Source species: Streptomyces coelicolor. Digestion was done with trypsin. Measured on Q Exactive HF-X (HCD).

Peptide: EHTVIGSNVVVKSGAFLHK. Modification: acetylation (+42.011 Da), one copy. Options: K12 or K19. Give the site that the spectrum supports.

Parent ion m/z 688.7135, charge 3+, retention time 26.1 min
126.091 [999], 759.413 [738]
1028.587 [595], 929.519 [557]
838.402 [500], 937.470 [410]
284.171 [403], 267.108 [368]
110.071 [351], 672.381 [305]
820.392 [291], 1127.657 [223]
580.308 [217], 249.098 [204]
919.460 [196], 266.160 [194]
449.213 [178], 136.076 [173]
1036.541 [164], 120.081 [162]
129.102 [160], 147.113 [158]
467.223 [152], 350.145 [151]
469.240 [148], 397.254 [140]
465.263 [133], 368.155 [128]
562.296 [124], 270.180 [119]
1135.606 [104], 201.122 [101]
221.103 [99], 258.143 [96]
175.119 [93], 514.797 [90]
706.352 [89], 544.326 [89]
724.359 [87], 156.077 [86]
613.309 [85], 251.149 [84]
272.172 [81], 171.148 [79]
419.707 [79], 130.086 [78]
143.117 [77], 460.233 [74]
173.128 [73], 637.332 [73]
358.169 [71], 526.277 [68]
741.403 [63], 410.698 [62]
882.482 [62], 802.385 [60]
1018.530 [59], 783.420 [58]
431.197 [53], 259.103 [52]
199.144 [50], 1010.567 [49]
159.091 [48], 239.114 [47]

EHTVIGSNVVVK[+42.0106]SGAFLHK, modified at K12. Judged by y2 at 284.171, y6 at 672.381 and y7 at 759.413, the fit is to K12 and not to K19.

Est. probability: 99%
Annotated peaks:
ion	m/z
imm K(ac)-NH3	126.091
y7	759.413
y9	1028.587
y8	929.519
b8	838.402
b9	937.470
y2	284.171
b2	267.108
imm H	110.071
y6	672.381
b8-H2O	820.392
y10	1127.657
b5	580.308
b2-H2O	249.098
b9-H2O	919.460
y2-H2O	266.160
b4-H2O	449.213
b10	1036.541
imm F	120.081
y1-H2O	129.102
y1	147.113
b4	467.223
b3-H2O	350.145
b9²⁺	469.240
y3	397.254
y8²⁺	465.263
b3	368.155
b5-H2O	562.296
internal-VK[+42.0106]	270.180
b11	1135.606
internal-TV	201.122
internal-K[+42.0106]S	258.143
y9²⁺	514.797
b7-H2O	706.352
y4	544.326
b7	724.359
internal-LH	251.149
internal-VV-CO	171.148
b8²⁺	419.707
y1-NH3	130.086
imm K(ac)	143.117
b9-H2O²⁺	460.233
internal-TV-CO	173.128
b6	637.332
internal-GSNV	358.169
y7-H2O	741.403
b8-H2O²⁺	410.698
b10-H2O	1018.530
internal-GSN	259.103
internal-VV	199.144
y9-H2O	1010.567
a2	239.114